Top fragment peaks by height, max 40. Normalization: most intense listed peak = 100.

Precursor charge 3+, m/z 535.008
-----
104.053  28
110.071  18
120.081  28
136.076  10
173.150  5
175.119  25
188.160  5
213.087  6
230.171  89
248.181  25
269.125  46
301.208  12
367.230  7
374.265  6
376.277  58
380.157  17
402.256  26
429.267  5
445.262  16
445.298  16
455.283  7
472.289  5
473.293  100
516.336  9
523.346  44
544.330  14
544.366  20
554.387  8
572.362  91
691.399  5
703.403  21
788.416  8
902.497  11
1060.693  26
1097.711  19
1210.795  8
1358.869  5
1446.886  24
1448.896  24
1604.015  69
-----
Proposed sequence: (tmt)-TNVPVK(tmt)LFAR
Probability correct: 90%
Calculated monoisotopic mass: 1602.0023 Da
Bond coverage: 5 of 9
Protein: RNA-binding protein Raly (RALY, Q9UKM9)
Location: 160-169
Fragment assignments: intact tag = 230.171, immonium F = 120.081, y1+ = 175.119, b6+ = 1097.711, b2+ = 445.262, b3+ = 544.330, a3+ = 516.336, b7+ = 1210.795

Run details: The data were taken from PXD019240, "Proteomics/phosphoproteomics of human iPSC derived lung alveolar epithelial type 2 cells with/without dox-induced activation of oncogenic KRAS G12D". The sample was sourced from Homo sapiens. Sample conditions: strain: iPSC line with NKX2-1 GFP and SFTPC tdTomato reporters; material: iPSC-derived alveolar epithelial type 2 cells; genotype: doxycycline-inducible KRAS G12D in AAVS1; extract: whole proteome; tmt mix: doxycycline vs vehicle. Digestion protease: trypsin. Run on Q Exactive HF-X. Charge deconvolution was applied to those fragments whose charge was readable.